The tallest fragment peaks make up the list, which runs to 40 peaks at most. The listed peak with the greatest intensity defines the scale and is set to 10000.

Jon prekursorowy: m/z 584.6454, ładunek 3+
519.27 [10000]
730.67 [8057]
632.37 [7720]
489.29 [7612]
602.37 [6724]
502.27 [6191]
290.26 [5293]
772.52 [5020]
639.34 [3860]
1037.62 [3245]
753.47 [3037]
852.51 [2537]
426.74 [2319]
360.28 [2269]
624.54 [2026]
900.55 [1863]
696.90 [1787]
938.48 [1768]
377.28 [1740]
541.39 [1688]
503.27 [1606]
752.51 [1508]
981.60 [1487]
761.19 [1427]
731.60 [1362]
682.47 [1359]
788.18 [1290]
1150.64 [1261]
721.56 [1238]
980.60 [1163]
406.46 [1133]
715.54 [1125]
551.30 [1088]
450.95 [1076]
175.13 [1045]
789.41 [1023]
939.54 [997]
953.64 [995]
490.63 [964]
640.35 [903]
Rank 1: (itraq8)-TM(ox)EAVQGLLEQGR
Reliability: firm, 99%
Lower-ranked matches: -
Molecular formula: C66[13C]7H126N21[15N]O25S; Calculated mass: 1750.9190 Da; Error: -2.7 ppm; Explained intensity: 59%; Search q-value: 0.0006; Residues the ladder does not order: M2-E3
Matched peaks: 175.13 is y1, 360.28 is y3, 377.28 is b4(2+), 406.46 is b1, 450.95 is y8(2+), 489.29 is y4, 519.27 is b7(2+), 602.37 is y5, 632.37 is b9(2+), 682.47 is b3, 696.90 is b10(2+), 715.54 is y6, 753.47 is b4, 761.19 is b11(2+), 772.52 is y7, 852.51 is b5, 900.55 is y8, 980.60 is b6, 981.60 is y9-18, 1037.62 is b7, 1150.64 is b8

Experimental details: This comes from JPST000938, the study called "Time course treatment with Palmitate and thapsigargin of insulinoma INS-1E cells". In terms of species, the sample is from Rattus rattus. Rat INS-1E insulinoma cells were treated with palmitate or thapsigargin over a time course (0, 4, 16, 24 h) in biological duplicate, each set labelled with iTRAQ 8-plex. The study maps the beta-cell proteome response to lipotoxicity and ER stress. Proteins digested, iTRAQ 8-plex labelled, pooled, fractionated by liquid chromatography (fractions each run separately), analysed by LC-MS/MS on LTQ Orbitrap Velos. Recorded for this sample: material: INS-1E insulinoma cells; strain: INS-1E. Digest: trypsin. MS2 spectra: CID, acquired on LTQ Orbitrap Velos. Fragment m/z values are accurate only to about 0.5.